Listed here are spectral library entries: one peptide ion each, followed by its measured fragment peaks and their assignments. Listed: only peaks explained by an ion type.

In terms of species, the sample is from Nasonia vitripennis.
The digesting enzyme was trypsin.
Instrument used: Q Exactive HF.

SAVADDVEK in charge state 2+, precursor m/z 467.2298
72.081 (0.81) [Imm-V];
84.081 (0.02) [Imm-K-NH3];
129.102 (0.06) [y1-H2O];
130.086 (0.01) [y1-NH3];
131.081 (1.00) [a2];
143.118 (0.21) [AV-CO internal];
147.113 (0.09) [y1];
159.076 (0.79) [b2];
171.112 (0.15) [AV internal];
229.116 (0.01) [VE internal];
240.134 (0.02) [b3-H2O];
258.145 (0.21) [b3];
276.156 (0.13) [y2];
302.097 (0.07) [ADD internal];
375.224 (0.08) [y3];
388.196 (0.08) [y7^2];
401.166 (0.12) [VADD internal];
459.171 (0.02) [DDVE internal];
472.239 (0.02) [y4-H2O];
490.249 (0.13) [y4];
605.277 (0.29) [y5];
658.309 (0.01) [b7];
676.314 (0.85) [y6];
775.383 (0.33) [y7]
Match probability: 99%

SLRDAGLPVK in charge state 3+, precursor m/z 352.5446
84.081 (0.16) [Imm-K-NH3];
86.097 (1.00) [Imm-L/I];
88.040 (0.04) [Imm-D];
129.102 (0.23) [y1-H2O];
130.086 (0.14) [y1-NH3];
147.112 (0.29) [y1];
169.133 (0.11) [PV-CO internal];
172.121 (0.11) [y3^2];
173.128 (0.06) [a2];
197.128 (0.09) [PV internal];
201.123 (0.17) [b2];
246.181 (0.06) [y2];
428.254 (0.02) [y8^2];
572.311 (0.03) [a6];
600.310 (0.25) [b6]
Match probability: 99%

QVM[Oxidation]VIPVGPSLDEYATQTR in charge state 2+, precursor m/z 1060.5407
175.119 (0.04) [y1];
200.138 (0.03) [a2];
228.133 (0.04) [b2];
247.112 (0.06) [VM[Oxidation] internal];
346.178 (0.03) [VM[Oxidation]V internal];
357.157 (0.04) [b3-H2O];
358.142 (0.25) [b3-NH3];
360.193 (0.06) [M[Oxidation]VI internal];
375.170 (0.14) [b3];
456.224 (0.09) [b4-H2O];
457.210 (0.15) [b4-NH3];
474.238 (0.27) [b4];
487.258 (0.03) [y4-H2O];
488.252 (0.04) [y4-NH3];
569.313 (0.08) [b5-H2O];
587.321 (0.10) [b5];
767.381 (0.06) [y14^2];
868.412 (0.08) [y7];
1051.534 (0.07) [parent-H2O^2];
1280.613 (0.08) [y11];
1337.630 (0.15) [y12];
1436.681 (0.03) [y13];
1515.729 (0.02) [y14-H2O];
1516.728 (0.03) [y14-NH3];
1533.755 (1.00) [y14];
1646.841 (0.08) [y15];
1745.885 (0.02) [y16]
Match probability: 98%

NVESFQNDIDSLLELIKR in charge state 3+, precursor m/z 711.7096
173.128 (0.07) [SL-CO internal];
175.119 (0.27) [y1];
183.112 (0.07) [SL-H2O internal];
186.123 (1.00) [a2];
200.139 (0.22) [y3-NH3^2];
201.123 (0.17) [SL internal];
214.118 (0.49) [b2];
215.139 (0.12) [LE-CO internal];
229.118 (0.12) [VE internal];
235.107 (0.09) [SF internal];
243.134 (0.12) [LE internal];
276.134 (0.09) [FQ internal];
303.213 (0.10) [y2];
343.159 (0.15) [b3];
416.296 (0.07) [y3];
529.382 (0.11) [y4];
658.431 (0.14) [y5];
770.425 (0.18) [y13-NH3^2];
771.521 (0.15) [y6];
852.460 (0.12) [y14^2];
887.470 (0.08) [y15-NH3^2];
895.979 (0.20) [y15^2];
951.505 (0.14) [y16-H2O^2];
960.516 (0.26) [y16^2];
971.617 (0.17) [y8];
1086.651 (0.33) [y9];
1199.741 (0.16) [y10];
1314.748 (0.11) [y11];
1428.814 (0.17) [y12]
Match probability: 99%